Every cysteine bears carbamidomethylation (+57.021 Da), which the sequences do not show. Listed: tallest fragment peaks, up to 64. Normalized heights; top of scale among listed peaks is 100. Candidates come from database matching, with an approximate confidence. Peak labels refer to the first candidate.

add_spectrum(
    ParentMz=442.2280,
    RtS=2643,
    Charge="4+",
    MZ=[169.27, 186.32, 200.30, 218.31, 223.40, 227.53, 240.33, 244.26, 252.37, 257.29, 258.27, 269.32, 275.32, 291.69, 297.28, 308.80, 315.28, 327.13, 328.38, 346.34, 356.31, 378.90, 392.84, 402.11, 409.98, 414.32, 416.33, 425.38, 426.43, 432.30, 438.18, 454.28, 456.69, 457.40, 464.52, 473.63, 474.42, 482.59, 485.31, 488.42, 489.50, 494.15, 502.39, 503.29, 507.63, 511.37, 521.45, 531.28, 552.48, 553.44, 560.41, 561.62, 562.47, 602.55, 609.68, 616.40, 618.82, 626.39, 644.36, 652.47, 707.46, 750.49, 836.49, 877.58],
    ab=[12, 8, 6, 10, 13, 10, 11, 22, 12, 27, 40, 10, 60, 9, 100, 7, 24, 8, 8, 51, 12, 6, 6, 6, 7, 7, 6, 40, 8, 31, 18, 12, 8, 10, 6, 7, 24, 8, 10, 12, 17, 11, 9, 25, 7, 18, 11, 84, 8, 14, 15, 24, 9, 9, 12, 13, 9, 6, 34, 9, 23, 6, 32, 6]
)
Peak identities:
m/z 218.31: y2
m/z 346.34: y3
m/z 223.40: y4++
m/z 560.41: y5
m/z 707.46: y6
m/z 836.49: y7
m/z 511.37: y9++
m/z 432.30: b3
m/z 531.28: b4
m/z 644.36: b5
m/z 626.39: b5-H2O
m/z 392.84: b7-H2O++
m/z 521.45: b9-H2O++
m/z 652.47: b11-H2O++
m/z 616.40: a5
Peptide matches:
* CRDVLTGQEFDVKAK (0.99)
Modifications: only the fixed ones; Formula: C75H124N22O25S; Calculated mass: 1764.8829 Da; Precursor mass error: +0.0 ppm; Taxon: Pogona vitticeps; Order not fixed by the main ion series: C1-D3, G7-Q8, A14-K15

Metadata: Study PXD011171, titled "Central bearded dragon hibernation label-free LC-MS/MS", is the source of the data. Taxon: Pogona vitticeps. Enzyme: trypsin. MS used: Orbitrap Fusion Lumos. Fragment masses are of low resolution, good to about 0.5 m/z.